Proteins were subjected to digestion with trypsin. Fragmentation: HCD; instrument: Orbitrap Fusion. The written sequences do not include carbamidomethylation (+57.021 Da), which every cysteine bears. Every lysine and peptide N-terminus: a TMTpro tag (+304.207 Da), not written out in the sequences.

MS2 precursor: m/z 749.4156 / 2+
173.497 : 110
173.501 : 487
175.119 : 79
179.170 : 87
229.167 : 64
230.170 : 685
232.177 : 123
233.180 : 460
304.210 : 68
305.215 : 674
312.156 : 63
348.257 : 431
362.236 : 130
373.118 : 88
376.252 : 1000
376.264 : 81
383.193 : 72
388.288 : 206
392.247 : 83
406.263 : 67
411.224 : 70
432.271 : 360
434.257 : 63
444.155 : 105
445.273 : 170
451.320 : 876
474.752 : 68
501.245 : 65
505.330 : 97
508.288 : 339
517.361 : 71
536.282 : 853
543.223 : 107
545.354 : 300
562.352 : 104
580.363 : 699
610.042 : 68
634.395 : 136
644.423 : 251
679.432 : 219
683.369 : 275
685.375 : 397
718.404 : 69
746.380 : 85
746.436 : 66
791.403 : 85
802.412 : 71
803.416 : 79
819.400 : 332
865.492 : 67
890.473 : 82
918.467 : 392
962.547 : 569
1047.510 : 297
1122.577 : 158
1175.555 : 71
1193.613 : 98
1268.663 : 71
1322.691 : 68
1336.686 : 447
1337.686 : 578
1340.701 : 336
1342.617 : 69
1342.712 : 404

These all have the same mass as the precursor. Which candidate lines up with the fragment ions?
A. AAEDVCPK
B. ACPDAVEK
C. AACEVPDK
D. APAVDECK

Best fit: B

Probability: 0.99
Fragment ions: y(1) +K at 451.320; y(2) +E at 580.363; y(3) +V at 679.432; y(5) +DA at 865.492; y(6) +P at 962.547; y(7) +C at 1122.577; b(1) +A at 376.252; b(2) +C at 536.282; b(5) +PDA at 819.400; b(6) +V at 918.467; b(7) +E at 1047.510; y(2)-H2O at 562.352; a(1) at 348.257; a(2) at 508.288; a(5) at 791.403; a(6) at 890.473; int(CPD) at 373.118; int(PDAV) at 383.193; int(CPDA) at 444.155; whole tag at 305.215